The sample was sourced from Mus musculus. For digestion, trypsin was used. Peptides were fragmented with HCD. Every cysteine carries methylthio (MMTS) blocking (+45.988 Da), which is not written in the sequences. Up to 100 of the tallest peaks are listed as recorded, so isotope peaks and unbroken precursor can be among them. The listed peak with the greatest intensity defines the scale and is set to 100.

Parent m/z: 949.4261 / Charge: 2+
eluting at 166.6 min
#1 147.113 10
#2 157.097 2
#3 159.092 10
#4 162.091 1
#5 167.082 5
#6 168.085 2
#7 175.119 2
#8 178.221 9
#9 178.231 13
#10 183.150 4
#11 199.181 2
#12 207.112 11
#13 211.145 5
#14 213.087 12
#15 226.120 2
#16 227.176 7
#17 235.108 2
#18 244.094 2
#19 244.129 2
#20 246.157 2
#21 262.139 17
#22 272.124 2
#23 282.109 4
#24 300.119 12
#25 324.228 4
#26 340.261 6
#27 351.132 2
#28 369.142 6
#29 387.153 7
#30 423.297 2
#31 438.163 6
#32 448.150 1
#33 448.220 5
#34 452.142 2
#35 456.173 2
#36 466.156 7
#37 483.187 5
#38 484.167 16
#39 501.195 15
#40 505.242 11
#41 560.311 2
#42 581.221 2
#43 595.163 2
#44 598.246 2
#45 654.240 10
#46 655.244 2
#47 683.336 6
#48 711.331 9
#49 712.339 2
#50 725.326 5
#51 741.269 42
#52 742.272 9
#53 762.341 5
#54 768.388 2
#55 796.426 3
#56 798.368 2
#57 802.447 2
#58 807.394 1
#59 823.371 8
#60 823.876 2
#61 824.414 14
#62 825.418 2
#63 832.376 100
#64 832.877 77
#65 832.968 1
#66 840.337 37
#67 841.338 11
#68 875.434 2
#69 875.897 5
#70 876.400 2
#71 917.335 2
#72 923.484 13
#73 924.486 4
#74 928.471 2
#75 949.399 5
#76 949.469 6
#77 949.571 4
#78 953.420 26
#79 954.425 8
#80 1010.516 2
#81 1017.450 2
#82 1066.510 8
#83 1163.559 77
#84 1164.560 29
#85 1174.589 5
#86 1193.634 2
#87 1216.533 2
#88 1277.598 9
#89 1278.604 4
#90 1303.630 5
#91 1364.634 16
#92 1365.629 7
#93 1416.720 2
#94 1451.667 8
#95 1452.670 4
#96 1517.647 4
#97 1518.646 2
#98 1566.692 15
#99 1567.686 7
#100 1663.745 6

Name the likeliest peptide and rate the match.
FSPN[+0.9840]SSNPIIVSCGWDK - secure

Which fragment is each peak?
832.376 y(15)^2 | 1163.559 y(10) | 832.877 y(15)^2+i | 741.269 y(6) | 840.337 y(7) | 1164.560 y(10)+i | 953.420 y(8) | 262.139 y(2) | 1364.634 y(12) | 1566.692 y(14) | 501.195 internal PN[+0.9840]SSN | 213.087 internal PN[+0.9840] | 300.119 internal SPN[+0.9840] | 841.338 y(7)+i | 207.112 a(2) | 505.242 y(4) | 654.240 y(5) | 147.113 y(1) | 159.092 imm(W) | 1277.598 y(11) | 742.272 y(6)+i | 954.425 y(8)+i | 1451.667 y(13) | 1066.510 y(9) | 823.371 y(15)-H2O^2 | 1365.629 y(12)+i | 1567.686 y(14)+i | 227.176 internal II | 387.153 internal SPN[+0.9840]S | 1663.745 y(15) | 211.145 internal PI | 448.220 y(3) | 875.897 y(16)^2 | 183.150 internal PI-CO | 1278.604 y(11)+i | 282.109 internal SPN[+0.9840]-H2O | 1452.670 y(13)+i | 324.228 internal PII | 235.108 b(2) | 199.181 internal II-CO | 598.246 internal PN[+0.9840]SSNP | 876.400 y(16)^2+i | 423.297 internal PIIV | 244.129 y(2)-H2O | 823.876 y(15)-H2O^2+i | 655.244 y(5)+i

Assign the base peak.
The signal at m/z 832.376 corresponds to y(15)^2, namely the last 15 residues (PNSSNPIIVSCGWDK), charge 2+.